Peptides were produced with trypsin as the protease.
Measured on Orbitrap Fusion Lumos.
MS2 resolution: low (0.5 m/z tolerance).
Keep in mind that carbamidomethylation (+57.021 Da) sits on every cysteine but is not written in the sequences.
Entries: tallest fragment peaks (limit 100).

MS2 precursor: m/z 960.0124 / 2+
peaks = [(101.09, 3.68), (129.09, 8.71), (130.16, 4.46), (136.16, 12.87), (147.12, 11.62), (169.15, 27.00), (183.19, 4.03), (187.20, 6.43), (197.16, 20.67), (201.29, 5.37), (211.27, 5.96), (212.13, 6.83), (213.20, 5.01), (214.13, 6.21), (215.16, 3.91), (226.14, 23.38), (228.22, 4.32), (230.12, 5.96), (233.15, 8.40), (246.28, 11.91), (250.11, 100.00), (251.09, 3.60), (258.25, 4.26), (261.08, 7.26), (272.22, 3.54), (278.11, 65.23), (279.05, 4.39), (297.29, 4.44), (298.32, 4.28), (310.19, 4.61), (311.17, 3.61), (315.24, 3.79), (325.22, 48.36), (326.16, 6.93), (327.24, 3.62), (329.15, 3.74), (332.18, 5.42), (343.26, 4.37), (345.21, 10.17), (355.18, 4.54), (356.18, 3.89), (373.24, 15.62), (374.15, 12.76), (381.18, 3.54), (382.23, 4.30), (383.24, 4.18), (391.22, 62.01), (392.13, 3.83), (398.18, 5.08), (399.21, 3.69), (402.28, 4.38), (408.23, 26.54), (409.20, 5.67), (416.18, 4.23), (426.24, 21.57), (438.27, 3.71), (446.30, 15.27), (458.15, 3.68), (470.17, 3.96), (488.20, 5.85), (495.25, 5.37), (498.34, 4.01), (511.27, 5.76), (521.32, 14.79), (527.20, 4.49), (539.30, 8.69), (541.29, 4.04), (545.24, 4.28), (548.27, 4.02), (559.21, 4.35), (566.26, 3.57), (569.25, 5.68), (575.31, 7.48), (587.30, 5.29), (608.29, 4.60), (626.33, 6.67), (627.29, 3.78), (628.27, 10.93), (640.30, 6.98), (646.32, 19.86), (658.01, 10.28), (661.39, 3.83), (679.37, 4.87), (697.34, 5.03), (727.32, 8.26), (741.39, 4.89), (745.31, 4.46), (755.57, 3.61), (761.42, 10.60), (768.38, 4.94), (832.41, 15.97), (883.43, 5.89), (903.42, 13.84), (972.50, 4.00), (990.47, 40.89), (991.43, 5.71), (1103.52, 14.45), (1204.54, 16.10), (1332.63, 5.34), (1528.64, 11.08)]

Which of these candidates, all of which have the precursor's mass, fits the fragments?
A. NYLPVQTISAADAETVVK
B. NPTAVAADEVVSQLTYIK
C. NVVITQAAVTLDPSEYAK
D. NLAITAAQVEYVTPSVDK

Candidate A. The matched b and y ions number 18 for A, 4 for B, 7 for C and 7 for D.

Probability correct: 99%
Fragment annotation:
ion	m/z
y1-H2O	129.09
immonium Y	136.16
y1	147.12
y2-H2O	228.22
y2	246.28
a2	250.11
b2-NH3	261.08
b2	278.11
y3	345.21
b3-H2O	373.24
b3	391.22
b3 iso1	392.13
y4	446.30
b4-H2O	470.17
b4	488.20
a5	559.21
b5-H2O	569.25
y5	575.31
b5	587.30
y6-H2O	628.27
y6	646.32
y13-H2O 2+	658.01
b6-H2O	697.34
y7	761.42
y8	832.41
y9	903.42
y10-H2O	972.50
y10	990.47
y10 iso1	991.43
y11	1103.52
y12	1204.54
y13	1332.63
y15	1528.64